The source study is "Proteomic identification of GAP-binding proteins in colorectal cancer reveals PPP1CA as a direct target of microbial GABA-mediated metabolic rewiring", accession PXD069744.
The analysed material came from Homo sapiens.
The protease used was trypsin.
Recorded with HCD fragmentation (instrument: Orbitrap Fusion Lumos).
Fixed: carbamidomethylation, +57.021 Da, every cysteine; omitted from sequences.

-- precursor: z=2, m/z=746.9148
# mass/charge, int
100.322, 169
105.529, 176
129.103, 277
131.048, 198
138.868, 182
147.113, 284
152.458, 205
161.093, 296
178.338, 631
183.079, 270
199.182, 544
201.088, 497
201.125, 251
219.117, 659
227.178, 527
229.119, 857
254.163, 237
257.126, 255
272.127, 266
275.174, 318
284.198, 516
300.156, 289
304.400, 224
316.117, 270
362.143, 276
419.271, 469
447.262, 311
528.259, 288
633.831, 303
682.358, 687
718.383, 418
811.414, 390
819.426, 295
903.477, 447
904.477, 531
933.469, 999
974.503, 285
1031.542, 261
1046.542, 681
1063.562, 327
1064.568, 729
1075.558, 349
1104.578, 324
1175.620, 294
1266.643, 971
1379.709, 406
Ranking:
  ILGYINTGKQ[+0.9840]EGAK 0.90
Mods: deamidation on Q10
Precursor error: +14.6 ppm
Cleavages seen: 9 of 13
Taxon: Homo sapiens
Neutral mass: 1491.815 Da
Peak identities:
129.10,y_1-H2O
147.11,y_1
199.18,a_2
201.13,y_2-NH3
227.18,b_2
275.17,y_3
284.20,b_3
316.12,internal-Q[+0.9840]EG
419.27,a_4
447.26,b_4
633.83,y_12++
718.38,y_7
819.43,y_8
933.47,y_9
1046.54,y_10
1266.64,y_12
1379.71,y_13